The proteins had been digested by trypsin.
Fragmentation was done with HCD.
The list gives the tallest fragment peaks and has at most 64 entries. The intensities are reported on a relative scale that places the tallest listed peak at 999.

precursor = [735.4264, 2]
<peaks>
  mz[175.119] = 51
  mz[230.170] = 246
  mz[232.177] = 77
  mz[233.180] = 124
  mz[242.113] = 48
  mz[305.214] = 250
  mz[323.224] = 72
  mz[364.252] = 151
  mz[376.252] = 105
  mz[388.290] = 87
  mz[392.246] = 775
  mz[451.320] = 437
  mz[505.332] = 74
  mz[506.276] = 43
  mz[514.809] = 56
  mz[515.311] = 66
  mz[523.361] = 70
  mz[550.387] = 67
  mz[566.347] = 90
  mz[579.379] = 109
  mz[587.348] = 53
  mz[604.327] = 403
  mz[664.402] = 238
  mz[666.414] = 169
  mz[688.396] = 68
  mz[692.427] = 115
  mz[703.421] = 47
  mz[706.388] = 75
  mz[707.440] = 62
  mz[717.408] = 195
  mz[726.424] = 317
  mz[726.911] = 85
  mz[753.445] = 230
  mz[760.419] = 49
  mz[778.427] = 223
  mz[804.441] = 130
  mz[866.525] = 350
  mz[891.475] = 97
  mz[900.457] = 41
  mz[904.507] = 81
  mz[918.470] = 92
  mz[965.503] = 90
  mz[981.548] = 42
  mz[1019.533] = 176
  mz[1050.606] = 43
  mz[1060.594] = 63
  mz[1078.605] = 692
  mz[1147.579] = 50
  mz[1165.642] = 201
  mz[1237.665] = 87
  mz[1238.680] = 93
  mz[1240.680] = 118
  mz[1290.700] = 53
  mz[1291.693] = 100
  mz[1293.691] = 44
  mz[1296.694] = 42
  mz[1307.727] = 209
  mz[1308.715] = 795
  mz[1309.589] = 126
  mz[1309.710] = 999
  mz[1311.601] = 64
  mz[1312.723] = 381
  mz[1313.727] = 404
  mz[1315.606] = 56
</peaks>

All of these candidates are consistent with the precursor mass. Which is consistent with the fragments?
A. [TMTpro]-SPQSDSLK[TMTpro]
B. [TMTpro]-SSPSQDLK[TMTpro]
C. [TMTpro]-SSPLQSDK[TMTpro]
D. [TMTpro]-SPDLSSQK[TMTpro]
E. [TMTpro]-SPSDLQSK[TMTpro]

[TMTpro]-SPDLSSQK[TMTpro], option D. How many b and y ions match? 5 for A, 4 for B, 6 for C, 13 for D and 7 for E.

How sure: very strong
Interpreted peaks: y1 at 451.320 | y2 at 579.379 | y3 at 666.414 | y4 at 753.445 | y5 at 866.525 | y6 at 981.548 | y7 at 1078.605 | b1 at 392.246 | b3 at 604.327 | b4 at 717.408 | b5 at 804.441 | b6 at 891.475 | b7 at 1019.533 | y7-H2O at 1060.594 | a1 at 364.252 | prec-H2O++ at 726.424 | prec-NH3++ at 726.911 | cleaved tag at 305.214